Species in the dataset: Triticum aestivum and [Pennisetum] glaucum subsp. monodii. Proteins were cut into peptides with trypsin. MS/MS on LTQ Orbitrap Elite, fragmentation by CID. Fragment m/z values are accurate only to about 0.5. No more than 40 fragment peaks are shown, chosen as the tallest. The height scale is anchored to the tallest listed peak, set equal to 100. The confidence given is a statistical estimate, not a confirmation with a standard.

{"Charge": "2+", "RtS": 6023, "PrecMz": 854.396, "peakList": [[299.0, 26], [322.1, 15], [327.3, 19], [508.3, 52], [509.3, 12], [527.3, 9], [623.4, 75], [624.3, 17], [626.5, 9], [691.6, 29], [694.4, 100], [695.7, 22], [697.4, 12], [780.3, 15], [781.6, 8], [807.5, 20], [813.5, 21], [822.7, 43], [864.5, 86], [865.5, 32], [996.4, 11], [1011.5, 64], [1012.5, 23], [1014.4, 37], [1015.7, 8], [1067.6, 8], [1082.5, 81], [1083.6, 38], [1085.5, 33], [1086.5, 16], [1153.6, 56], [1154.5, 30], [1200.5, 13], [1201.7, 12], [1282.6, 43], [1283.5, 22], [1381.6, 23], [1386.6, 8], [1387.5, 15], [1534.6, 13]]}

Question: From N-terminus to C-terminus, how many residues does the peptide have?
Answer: It has 14 residues.

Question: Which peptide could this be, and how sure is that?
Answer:
- YYVEAAM[+15.9949]GLADWFR	0.99

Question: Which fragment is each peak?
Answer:
- y2 +FR, 322.1
- y3 +W, 508.3
- y4 +D, 623.4
- y5 +A, 694.4
- y6 +L, 807.5
- y7 +G, 864.5
- y8 +M[+15.9949], 1011.5
- y9 +A, 1082.5
- y10 +A, 1153.6
- y11 +E, 1282.6
- y12 +V, 1381.6
- y12^2, 691.6
- b2 +YY, 327.3
- b6, 697.4
- b9 +M[+15.9949]GL, 1014.4
- b10 +A, 1085.5
- b11 +D, 1200.5
- b12 +W, 1386.6
- b9-18, 996.4
- b10-18, 1067.6
- a2, 299.0
- a4, 527.3
- y3 13C, 509.3
- y4 13C, 624.3
- y7 13C, 865.5
- y8 13C, 1012.5
- y9 13C, 1083.6
- b10 13C, 1086.5
- y10 13C, 1154.5
- b11 13C, 1201.7
- y11 13C, 1283.5

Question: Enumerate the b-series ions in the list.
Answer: b2, b6, b9, b10, b11 and b12.

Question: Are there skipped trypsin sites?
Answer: None present.

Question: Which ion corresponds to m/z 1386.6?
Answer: m/z 1386.6 is labelled b12, which refers to the first 12 residues (YYVEAAMGLADW), charge 1+.